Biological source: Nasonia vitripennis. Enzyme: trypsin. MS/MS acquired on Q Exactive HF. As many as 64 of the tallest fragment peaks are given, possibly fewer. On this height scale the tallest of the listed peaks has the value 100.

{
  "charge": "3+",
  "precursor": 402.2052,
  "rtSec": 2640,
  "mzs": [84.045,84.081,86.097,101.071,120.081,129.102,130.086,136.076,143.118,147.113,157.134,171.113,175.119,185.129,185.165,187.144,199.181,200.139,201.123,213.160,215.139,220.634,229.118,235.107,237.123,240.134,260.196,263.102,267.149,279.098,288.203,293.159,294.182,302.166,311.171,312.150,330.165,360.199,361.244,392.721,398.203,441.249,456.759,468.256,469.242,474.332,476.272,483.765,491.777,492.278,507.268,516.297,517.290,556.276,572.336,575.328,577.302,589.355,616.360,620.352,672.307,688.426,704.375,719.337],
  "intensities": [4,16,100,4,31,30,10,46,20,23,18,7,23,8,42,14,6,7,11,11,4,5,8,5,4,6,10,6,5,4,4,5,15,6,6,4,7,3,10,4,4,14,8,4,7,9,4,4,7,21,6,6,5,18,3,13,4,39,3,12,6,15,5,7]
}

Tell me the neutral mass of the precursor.
First m/z − 1.00728, then × 3: 1203.594 Da.

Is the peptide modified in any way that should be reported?
No.

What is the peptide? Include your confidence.
QKASAYDFFK
Assignment confidence: 99%

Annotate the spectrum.
84.05 is imm. Q-NH3; 84.08 is imm. K-NH3; 101.07 is a1; 120.08 is b2-H2O²⁺; 129.10 is y1-H2O; 130.09 is y1-NH3; 136.08 is imm. Y; 147.11 is y1; 240.13 is b2-NH3; 294.18 is y2; 311.17 is b3-NH3; 398.20 is b4-NH3; 441.25 is y3; 468.26 is b5-H2O; 469.24 is b5-NH3; 556.28 is y4; 719.34 is y5
Likely interfering peptide: IVIDTLK [z=2] - 213.16 is b2; 260.20 is y2; 361.24 is y3; 476.27 is y4; 589.36 is y5; 688.43 is y6